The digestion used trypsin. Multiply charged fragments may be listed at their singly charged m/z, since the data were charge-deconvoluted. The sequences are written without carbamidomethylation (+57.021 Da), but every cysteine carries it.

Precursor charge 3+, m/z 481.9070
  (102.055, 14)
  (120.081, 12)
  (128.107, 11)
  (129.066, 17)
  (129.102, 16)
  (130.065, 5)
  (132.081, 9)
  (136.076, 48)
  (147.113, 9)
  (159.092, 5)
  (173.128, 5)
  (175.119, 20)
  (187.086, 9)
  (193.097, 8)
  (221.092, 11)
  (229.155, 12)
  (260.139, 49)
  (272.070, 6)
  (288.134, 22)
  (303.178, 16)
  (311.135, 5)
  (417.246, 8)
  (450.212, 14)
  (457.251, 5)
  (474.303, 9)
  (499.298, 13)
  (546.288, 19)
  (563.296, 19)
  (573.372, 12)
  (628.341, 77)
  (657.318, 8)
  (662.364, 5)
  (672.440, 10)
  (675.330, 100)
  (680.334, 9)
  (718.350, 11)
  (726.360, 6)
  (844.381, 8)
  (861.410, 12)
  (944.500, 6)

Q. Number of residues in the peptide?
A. 11 residues.

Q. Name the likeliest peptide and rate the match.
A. KQAFNEYLM[+15.9949]QR (0.99)

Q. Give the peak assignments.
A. imm Y at 136.076, y1 at 175.119, y4 at 563.296, y2 at 303.178, y3 at 450.212, imm E at 102.055, y4-CH4SO at 499.298, b2-H2O^2+ at 120.081, b6 at 718.350, y5 at 726.360, b4-H2O at 457.251, y5-CH4SO at 662.364

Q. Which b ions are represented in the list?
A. b6.

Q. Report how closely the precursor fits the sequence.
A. Since the calculated m/z is 481.9065, the error works out to +1.1 ppm.

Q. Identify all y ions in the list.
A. y1, y2, y3, y4 and y5.